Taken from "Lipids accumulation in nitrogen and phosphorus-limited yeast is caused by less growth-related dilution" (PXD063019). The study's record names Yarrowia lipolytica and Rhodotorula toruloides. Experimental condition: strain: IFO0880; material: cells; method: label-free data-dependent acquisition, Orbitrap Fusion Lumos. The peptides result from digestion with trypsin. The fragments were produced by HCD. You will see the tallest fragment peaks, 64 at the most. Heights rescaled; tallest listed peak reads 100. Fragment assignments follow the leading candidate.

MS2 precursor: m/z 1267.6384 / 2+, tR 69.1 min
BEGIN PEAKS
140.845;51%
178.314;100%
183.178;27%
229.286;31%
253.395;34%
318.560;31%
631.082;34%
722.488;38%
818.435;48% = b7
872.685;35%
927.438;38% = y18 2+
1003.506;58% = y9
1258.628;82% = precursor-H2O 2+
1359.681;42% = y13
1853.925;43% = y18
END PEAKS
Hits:
- IPEELVHASAQGLADSLTPEETAR (60%)
- something else (40%)
Neutral mass: 2533.262 Da